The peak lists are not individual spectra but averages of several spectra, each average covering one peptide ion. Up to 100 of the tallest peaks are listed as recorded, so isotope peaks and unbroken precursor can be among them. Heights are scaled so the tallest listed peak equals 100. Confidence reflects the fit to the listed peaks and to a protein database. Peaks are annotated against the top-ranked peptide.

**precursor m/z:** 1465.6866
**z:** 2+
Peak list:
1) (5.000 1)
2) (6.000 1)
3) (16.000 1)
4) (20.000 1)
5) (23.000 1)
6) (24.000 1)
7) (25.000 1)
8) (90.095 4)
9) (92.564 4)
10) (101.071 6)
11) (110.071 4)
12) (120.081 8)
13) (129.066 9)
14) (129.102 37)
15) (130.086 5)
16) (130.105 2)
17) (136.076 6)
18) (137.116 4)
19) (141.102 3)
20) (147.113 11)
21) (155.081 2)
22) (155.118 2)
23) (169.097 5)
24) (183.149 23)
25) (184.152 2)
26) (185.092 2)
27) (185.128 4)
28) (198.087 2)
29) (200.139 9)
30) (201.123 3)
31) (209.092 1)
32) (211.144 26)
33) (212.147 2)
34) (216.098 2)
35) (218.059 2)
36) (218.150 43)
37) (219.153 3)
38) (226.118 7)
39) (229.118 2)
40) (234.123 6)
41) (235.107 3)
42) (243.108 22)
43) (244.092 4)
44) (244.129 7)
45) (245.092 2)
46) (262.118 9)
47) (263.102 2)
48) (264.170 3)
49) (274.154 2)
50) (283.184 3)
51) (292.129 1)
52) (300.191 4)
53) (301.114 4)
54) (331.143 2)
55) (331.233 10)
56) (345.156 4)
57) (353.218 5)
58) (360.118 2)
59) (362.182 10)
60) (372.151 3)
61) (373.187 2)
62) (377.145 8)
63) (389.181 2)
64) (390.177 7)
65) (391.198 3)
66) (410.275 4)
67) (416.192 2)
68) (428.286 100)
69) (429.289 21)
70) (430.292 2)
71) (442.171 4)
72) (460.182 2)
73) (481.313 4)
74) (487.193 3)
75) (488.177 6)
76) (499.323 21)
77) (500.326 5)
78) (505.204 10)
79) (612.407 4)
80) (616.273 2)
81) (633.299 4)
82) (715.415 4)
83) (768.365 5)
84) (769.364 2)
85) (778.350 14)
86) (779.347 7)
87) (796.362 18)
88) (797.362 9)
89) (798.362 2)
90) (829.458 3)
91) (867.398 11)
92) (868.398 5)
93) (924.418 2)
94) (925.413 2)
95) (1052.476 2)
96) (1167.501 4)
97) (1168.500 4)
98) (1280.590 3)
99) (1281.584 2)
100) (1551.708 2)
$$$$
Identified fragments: 147.11 y1 +K | 218.15 y2 +A | 331.23 y3 +L | 428.29 y4 +P | 499.32 y5 +A | 612.41 y6 +L | 715.42 y7 +C | 829.46 y8 +N | 1551.71 y15 | 129.07 b2 +GA | 243.11 b3 +N | 390.18 b4 +F | 505.20 b5 +D | 633.30 b6 +K | 796.36 b7 +Y | 867.40 b8 +A | 924.42 b9 +G | 1052.48 b10 +Q | 1167.50 b11 +D | 1280.59 b12 +I | 129.10 y1-H2O | 130.09 y1-NH3 | 200.14 y2-H2O | 201.12 y2-NH3 | 410.28 y4-H2O | 487.19 b5-H2O | 488.18 b5-NH3 | 616.27 b6-NH3 | 778.35 b7-H2O | 101.07 a2 | 362.18 a4 | 768.37 a7 | 141.10 internal AP-CO | 169.10 internal AP | 183.15 internal PL-CO | 185.13 internal LA | 198.09 internal TN-H2O | 211.14 internal PL | 216.10 internal TN | 218.06 internal NC | 229.12 internal DI | 234.12 internal NF-CO | 235.11 internal YA | 244.09 internal QD | 244.13 internal DK | 262.12 internal NF | 263.10 internal FD | 292.13 internal YAG | 300.19 internal IVS | 301.11 internal GQD | 331.14 internal NCL | 353.22 internal APLA | 372.15 internal AGQD | 377.15 internal NFD | 391.20 internal FDK | 120.08 imm. F | 136.08 imm. Y | 130.11 y1-H2O isotope | 184.15 internal PL-CO isotope | 212.15 internal PL isotope | 219.15 y2 isotope | 429.29 y4 isotope | 430.29 y4 2nd isotope | 500.33 y5 isotope | 769.36 a7 isotope | 779.35 b7-H2O isotope | 797.36 b7 isotope | 798.36 b7 2nd isotope | 868.40 b8 isotope | 925.41 b9 isotope | 1168.50 b11 isotope | 1281.58 b12 isotope
Best hit: GANFDKYAGQDIVSN(deam)ASC(cam)TTNCLAPLAK
Confidence in the match: probable
Alternatives: GANFDKYAGQDIVSNASC(cam)TTN(deam)CLAPLAK, unlikely
Positional isomers that this scan does not fully resolve.
Formula: C124H196N34O44S2; Calculated monoisotopic mass: 2929.3586 Da; Intensity explained: 90%; Bonds covered: 20 of 27; From protein: Glyceraldehyde-3-phosphate dehydrogenase A (gapA, P0A9B2); Residues whose order the peaks leave open: G1-A2, S14-T20

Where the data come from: Sample source (organism): Escherichia coli. These are HCD spectra.